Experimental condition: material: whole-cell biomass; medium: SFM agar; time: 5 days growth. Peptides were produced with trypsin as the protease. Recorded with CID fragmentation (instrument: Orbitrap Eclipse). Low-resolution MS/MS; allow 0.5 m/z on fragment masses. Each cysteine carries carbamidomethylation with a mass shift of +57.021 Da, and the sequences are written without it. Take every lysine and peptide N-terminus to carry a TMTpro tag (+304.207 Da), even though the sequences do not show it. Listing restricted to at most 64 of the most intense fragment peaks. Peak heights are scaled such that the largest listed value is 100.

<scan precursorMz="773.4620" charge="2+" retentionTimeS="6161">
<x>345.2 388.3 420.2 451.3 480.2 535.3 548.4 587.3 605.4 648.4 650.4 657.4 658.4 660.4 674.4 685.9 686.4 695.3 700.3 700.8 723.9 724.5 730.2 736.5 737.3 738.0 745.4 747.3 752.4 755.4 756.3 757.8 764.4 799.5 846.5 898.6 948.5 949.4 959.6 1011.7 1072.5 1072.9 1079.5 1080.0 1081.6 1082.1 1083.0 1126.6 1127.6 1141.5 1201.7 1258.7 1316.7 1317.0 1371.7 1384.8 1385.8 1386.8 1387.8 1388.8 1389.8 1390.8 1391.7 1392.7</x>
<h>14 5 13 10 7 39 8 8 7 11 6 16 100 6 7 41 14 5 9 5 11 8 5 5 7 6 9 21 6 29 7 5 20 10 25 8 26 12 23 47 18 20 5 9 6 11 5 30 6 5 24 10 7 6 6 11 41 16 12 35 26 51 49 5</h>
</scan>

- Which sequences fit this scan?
  DDLVVILEGLR (0.99)

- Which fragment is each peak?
  y3	345.2
b1	420.2
b2	535.3
y5	587.3
b3	648.4
y6	700.3
b4	747.3
prec-18(2+)	764.4
y7	799.5
b5	846.5
y8	898.6
b6	959.6
y9	1011.7
b7	1072.5
y10	1126.6
y10+i	1127.6
b8	1201.7
b9	1258.7
b10	1371.7

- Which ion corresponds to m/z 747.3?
  At m/z 747.3: b4, corresponding to the first 4 residues (DDLV), charge 1+.